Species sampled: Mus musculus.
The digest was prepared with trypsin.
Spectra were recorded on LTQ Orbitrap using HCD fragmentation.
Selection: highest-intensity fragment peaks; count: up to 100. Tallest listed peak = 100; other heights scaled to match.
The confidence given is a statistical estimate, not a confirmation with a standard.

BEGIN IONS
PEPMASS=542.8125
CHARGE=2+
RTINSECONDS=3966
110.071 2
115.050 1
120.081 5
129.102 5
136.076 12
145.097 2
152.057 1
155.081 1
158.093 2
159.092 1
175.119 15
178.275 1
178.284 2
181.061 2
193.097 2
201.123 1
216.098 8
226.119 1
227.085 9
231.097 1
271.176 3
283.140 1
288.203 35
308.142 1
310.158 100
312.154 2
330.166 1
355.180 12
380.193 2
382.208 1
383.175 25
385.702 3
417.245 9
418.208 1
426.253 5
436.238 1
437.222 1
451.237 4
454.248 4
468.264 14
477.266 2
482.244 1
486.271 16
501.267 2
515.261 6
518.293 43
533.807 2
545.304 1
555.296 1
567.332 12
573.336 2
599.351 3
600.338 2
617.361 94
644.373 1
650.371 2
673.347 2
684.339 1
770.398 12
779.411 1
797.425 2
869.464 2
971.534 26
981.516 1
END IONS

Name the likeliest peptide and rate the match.
LK[Biotin]VTELR (strong)

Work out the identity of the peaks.
158.093 y1-NH3, 175.119 y1, 201.123 internal VT, 231.097 internal TE, 271.176 y2-NH3, 288.203 y2, 312.154 internal VTE-H2O, 330.166 internal VTE, 417.245 y3, 426.253 internal K[Biotin]V-CO, 451.237 b2-NH3, 454.248 internal K[Biotin]V, 468.264 b2, 477.266 y6-H2O++, 486.271 y6++, 501.267 y4-NH3, 518.293 y4, 533.807 parent-H2O++, 555.296 internal K[Biotin]VT, 567.332 b3, 599.351 y5-H2O, 600.338 y5-NH3, 617.361 y5, 650.371 b4-H2O, 684.339 internal K[Biotin]VTE, 779.411 b5-H2O, 797.425 b5, 971.534 y6

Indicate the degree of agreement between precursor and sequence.
The calculated m/z comes out at 542.8128, for an error of -0.6 ppm.

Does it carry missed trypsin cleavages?
None present.